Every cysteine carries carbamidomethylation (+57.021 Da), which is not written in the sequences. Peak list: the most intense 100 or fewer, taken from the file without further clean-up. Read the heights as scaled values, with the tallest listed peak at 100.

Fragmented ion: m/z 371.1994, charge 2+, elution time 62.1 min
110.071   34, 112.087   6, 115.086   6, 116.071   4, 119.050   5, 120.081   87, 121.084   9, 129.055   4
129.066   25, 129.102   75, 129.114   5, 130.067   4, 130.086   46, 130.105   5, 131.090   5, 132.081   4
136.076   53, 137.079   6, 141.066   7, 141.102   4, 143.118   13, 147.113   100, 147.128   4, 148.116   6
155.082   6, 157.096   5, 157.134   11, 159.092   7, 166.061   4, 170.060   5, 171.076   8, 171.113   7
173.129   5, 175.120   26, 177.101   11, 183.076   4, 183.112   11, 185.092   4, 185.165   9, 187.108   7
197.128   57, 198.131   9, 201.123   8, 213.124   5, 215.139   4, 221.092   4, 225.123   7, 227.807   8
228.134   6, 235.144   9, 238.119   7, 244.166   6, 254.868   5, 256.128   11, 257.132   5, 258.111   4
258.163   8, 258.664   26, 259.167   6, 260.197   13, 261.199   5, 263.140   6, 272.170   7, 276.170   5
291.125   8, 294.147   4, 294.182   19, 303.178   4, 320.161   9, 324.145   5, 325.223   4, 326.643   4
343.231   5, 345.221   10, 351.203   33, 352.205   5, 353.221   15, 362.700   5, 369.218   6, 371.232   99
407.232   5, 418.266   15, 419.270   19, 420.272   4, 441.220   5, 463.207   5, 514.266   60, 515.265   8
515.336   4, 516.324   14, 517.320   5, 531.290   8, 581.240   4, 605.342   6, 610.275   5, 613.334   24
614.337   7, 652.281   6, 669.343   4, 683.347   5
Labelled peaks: y1 +K at 147.113, y2 +F at 294.182, y3 +G at 351.203, y4 +Y at 514.266, y5 +V at 613.334, b2 +GA at 129.066, b3 +V at 228.134, y1-H2O at 129.102, y1-NH3 at 130.086, y2-H2O at 276.170, int(VYG) at 320.161, imm. F at 120.081, imm. Y at 136.076, imm. F 13C at 121.084, y1-NH3 13C at 131.090, imm. Y 13C at 137.079, y1 13C at 148.116, y3 13C at 352.205, y4 13C at 515.265, y5 13C at 614.337
Suggested sequence: GAVYGFK (prob. 0.98)
Modifications: none | Mass error: -2.0 ppm | Explained intensity: 44% | Bond coverage: 5 of 6 | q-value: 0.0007 | Neutral mass: 740.384 Da | Order not fixed by the main ion series: G1-A2

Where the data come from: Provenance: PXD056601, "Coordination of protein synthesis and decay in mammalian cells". The analysed material came from Mus musculus. The study asks how changes in global protein synthesis rates alter protein degradation and dilution rates in mammalian cells. It combines live-cell imaging and modelling with label-free proteomics of mouse fibroblasts (NIH/3T3) and mouse embryonic stem cells (CGR8) treated with cycloheximide or DMSO vehicle. The peptides come from proteins digested with trypsin. The instrument was Orbitrap Exploris 480, and the fragmentation method was HCD.